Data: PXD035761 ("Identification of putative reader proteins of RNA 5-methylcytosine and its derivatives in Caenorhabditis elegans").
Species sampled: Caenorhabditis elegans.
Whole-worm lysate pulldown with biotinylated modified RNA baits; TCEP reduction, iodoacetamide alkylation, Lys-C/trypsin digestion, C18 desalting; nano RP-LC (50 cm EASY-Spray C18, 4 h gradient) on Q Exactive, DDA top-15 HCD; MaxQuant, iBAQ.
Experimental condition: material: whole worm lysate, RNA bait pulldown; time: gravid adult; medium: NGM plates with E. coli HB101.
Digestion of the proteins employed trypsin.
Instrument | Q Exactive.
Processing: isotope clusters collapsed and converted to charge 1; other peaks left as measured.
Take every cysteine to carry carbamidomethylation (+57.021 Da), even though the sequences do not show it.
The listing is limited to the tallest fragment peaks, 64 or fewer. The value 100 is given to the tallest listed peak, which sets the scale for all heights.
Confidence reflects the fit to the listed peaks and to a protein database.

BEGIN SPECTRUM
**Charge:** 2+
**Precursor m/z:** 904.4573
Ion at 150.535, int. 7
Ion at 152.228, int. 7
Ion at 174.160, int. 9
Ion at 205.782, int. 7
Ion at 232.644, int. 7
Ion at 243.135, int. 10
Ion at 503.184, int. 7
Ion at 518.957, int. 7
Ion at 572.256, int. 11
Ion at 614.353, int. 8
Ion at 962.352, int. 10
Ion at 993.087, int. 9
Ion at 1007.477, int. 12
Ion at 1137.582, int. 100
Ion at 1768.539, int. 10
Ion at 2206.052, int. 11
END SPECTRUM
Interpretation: IEVDDVPGPSNAPQEIK
Match confidence: fairly high
Mods: none
Intensity explained: 55%
Bonds covered: 4 of 16
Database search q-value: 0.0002
Source protein: Paired amphipathic helix protein sin-3 (sin-3, A5JYW9)
Position in protein: 541-557
Observed mass: 1806.900 Da
Explained peaks: {"y11": 1137.582, "b5": 572.256, "b2": 243.135, "y5": 614.353}